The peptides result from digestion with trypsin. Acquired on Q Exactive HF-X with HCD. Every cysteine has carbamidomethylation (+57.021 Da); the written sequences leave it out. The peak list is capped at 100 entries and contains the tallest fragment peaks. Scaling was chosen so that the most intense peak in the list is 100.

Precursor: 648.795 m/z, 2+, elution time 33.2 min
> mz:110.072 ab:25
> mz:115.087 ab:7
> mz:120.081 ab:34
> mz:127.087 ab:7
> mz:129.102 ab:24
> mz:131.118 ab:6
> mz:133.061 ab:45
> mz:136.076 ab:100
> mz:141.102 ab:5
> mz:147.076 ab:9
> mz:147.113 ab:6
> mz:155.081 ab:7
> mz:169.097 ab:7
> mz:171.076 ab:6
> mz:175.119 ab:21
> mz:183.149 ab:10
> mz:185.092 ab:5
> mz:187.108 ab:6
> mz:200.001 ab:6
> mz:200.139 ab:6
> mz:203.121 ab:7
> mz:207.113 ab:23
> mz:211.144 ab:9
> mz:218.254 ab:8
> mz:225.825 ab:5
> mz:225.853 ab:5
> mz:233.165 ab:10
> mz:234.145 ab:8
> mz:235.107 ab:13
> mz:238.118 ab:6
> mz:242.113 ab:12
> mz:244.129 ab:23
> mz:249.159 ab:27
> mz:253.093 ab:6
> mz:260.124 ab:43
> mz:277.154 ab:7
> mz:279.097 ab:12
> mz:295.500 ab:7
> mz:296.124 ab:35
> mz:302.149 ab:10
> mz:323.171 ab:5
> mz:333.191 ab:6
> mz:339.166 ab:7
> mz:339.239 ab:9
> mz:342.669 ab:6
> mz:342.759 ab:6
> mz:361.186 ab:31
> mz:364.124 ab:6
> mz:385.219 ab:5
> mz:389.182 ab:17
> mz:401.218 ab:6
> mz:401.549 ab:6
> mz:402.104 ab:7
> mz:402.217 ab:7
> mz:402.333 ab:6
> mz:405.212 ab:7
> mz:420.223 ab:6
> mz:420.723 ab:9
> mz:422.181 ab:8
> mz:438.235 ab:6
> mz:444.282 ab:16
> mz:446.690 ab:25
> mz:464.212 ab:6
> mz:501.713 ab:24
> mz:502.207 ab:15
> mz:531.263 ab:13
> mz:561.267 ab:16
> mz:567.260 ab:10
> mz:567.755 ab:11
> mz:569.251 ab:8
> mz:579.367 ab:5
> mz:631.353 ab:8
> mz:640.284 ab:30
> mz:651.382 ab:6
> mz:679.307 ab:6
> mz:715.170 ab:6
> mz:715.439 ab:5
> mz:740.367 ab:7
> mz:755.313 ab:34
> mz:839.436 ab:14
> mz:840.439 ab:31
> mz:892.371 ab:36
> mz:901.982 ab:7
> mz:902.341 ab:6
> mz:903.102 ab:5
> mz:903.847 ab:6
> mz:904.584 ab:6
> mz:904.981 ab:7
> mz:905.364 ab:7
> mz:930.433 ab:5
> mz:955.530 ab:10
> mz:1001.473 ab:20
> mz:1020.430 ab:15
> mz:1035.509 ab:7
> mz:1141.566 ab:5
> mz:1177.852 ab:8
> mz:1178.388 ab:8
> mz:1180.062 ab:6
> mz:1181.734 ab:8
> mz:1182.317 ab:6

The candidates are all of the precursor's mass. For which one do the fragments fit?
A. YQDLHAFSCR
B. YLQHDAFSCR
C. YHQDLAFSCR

Select B (YLQHDAFSCR). Matches (b and y ions) = 6 for A, 11 for B and 5 for C.

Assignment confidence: 99%
Fragment ions: 175.119 is y1 | 422.181 is y3 | 569.251 is y4 | 640.284 is y5 | 755.313 is y6 | 892.371 is y7 | 446.690 is y7^2 | 1020.430 is y8 | 567.260 is y9^2 | 277.154 is b2 | 405.212 is b3 | 501.713 is y8-H2O^2 | 502.207 is y8-NH3^2 | 249.159 is a2 | 110.072 is imm(H) | 120.081 is imm(F) | 136.076 is imm(Y)